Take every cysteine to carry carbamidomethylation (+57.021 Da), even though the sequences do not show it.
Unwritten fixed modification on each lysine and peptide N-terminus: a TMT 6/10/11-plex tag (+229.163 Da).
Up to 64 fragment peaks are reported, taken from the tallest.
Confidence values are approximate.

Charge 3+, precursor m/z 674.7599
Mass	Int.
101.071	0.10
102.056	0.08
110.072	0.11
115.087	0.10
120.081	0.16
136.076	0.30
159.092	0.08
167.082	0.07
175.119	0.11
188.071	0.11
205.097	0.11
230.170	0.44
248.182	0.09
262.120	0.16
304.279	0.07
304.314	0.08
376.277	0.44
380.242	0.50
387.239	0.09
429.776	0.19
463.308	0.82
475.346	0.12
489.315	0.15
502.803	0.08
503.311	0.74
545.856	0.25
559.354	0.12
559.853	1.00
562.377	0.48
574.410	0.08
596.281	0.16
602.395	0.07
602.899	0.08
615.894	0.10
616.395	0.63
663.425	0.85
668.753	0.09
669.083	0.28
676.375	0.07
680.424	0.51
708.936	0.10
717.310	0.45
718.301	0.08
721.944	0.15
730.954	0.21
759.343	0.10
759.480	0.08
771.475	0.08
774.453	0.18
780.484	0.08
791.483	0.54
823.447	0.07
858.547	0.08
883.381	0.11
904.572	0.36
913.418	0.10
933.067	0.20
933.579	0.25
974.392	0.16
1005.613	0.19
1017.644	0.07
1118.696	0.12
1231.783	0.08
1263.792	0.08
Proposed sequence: GKDVFIIQTVSK
Conf.: 99%
Competing matches: none
Calculated monoisotopic mass: 2021.2493 Da
Precursor error: +4.2 ppm
Intensity explained: 69%
Bond coverage: 9 of 11
Protein's organism: Rattus norvegicus
Observed mass: 2021.258 Da
Interpreted peaks: 376.277 = y1; 463.308 = y2; 562.377 = y3; 663.425 = y4; 791.483 = y5; 904.572 = y6; 1017.644 = y7; 1263.792 = y9; 759.480 = b3; 380.242 = b3^2; 858.547 = b4; 429.776 = b4^2; 1005.613 = b5; 503.311 = b5^2; 1118.696 = b6; 559.853 = b6^2; 1231.783 = b7; 616.395 = b7^2; 680.424 = b8^2; 730.954 = b9^2; 780.484 = b10^2; 774.453 = y5-17; 387.239 = y5-18^2; 721.944 = b9-18^2; 771.475 = b10-18^2; 668.753 = prec-18^3; 669.083 = prec-17^3; 101.071 = Imm-Q; 120.081 = Imm-F; 230.170 = whole tag

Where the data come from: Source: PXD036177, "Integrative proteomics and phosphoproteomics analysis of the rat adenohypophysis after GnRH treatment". Species sampled: Rattus norvegicus. Enzymatic digestion was performed using trypsin. How were the spectra acquired? On Q Exactive HF, using HCD.